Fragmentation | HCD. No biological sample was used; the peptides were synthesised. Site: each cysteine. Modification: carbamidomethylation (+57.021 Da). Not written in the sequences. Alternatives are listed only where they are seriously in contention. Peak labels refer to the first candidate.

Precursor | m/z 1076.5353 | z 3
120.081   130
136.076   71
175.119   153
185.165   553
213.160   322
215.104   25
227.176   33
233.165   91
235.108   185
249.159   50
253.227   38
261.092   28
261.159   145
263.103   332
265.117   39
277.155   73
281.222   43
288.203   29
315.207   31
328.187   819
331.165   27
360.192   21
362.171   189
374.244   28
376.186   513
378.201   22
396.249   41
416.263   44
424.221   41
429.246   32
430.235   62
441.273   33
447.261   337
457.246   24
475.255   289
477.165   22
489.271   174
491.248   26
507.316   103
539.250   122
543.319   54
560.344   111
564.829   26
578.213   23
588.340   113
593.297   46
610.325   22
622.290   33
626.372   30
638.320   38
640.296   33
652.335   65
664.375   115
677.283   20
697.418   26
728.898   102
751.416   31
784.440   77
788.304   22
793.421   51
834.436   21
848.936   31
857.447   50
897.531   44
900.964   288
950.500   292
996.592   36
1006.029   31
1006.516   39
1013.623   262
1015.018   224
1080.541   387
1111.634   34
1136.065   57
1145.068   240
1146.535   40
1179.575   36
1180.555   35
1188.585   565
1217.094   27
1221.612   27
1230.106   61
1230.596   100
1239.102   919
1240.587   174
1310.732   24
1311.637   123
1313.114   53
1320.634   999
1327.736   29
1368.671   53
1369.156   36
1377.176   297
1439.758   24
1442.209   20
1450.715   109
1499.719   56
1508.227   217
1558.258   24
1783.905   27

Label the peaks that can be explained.
y1 175.119 | y2 288.203 | y3 416.263 | y9 1013.623 | y9^2+ 507.316 | y10^2+ 564.829 | y12 1327.736 | y12^2+ 664.375 | y13^2+ 728.898 | y14^2+ 793.421 | y15^2+ 857.447 | y16^2+ 900.964 | y17^2+ 950.500 | y18^2+ 1015.018 | y19^2+ 1080.541 | y20^2+ 1145.068 | y21^2+ 1188.585 | y22^2+ 1239.102 | y23^2+ 1320.634 | y24^2+ 1377.176 | y25^2+ 1450.715 | y26^2+ 1508.227 | b2 213.160 | b3 328.187 | b4 475.255 | b5 588.340 | y5-NH3 626.372 | y6-NH3 697.418 | y7-NH3 784.440 | y8-NH3 897.531 | y9-NH3 996.592 | y13-NH3 1439.758 | y15-NH3^2+ 848.936 | y16-NH3 1783.905 | y18-NH3^2+ 1006.516 | y20-H2O^2+ 1136.065 | y21-H2O^2+ 1179.575 | y22-H2O^2+ 1230.106 | y22-NH3^2+ 1230.596 | y23-H2O^2+ 1311.637 | y24-NH3^2+ 1368.671 | y25-NH3^2+ 1442.209 | y26-NH3^2+ 1499.719 | b4-H2O 457.246 | b7-H2O 834.436 | a2 185.165 | a4 447.261 | a5 560.344 | VD internal 215.104 | FL-CO internal 233.165 | DF-CO internal 235.108 | LY-CO internal 249.159 | EM internal 261.092 | FL internal 261.159 | DF internal 263.103 | YT internal 265.117 | LY internal 277.155 | LYT-H2O internal 360.192 | VDF internal 362.171 | DFL internal 376.186 | LYT internal 378.201 | FLY internal 424.221 | SEME internal 477.165 | DFLY internal 539.250 | imm(F) 120.081 | imm(Y) 136.076

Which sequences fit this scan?
#1 LVDFLYTSEMEVSQEEAQDVLSAARQLR: 99%

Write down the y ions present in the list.
y1, y2, y3, y9, y10, y12, y13, y14, y15, y16, y17, y18, y19, y20, y21, y22, y23, y24, y25 and y26.

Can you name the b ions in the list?
b2, b3, b4 and b5.

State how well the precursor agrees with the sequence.
Taking 1076.5345 as the calculated m/z, the error equals +0.8 ppm.

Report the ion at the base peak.
The ion observed at m/z 1320.634 is y23^2+. It represents the last 23 residues (YTSEMEVSQEEAQDVLSAARQLR), charge 2+.